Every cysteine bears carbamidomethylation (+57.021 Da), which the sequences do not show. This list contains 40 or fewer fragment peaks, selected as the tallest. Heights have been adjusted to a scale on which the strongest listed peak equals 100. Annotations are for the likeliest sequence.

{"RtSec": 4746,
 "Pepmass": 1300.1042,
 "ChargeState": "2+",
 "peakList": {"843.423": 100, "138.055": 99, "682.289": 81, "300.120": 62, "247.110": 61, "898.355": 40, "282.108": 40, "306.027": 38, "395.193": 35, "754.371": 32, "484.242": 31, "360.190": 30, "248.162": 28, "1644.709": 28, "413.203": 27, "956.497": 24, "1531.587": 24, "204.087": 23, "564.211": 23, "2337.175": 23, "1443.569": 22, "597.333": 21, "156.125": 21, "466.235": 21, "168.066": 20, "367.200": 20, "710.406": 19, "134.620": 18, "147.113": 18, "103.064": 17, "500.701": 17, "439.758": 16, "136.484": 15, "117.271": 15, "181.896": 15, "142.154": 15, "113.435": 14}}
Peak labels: [(147.113, "y1 +K"), (248.162, "y2 +T"), (682.289, "y6"), (898.355, "y8 +TD"), (1443.569, "y13"), (247.110, "b2 +[Delta:H(2)C(2)]-YG"), (360.190, "b3 +L"), (843.423, "b8"), (956.497, "b9 +I"), (754.371, "b7-H2O"), (282.108, "int PDS-H2O"), (300.120, "int PDS"), (413.203, "int LPDS"), (484.242, "int PDSLA")]
Best hit: [Delta:H(2)C(2)]-YGLPDSLAILSEMGEVTDGMMDTK - 0.40
Measured neutral mass: 2598.194 Da

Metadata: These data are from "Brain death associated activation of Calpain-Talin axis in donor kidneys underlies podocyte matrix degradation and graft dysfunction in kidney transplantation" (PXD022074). The material is from Homo sapiens. Sample conditions: run type: fraction series; material: kidney cortex biopsy, pooled; fraction: gel slice 12. Enzymatic digestion was performed using trypsin. Acquisition instrument: Q Exactive HF.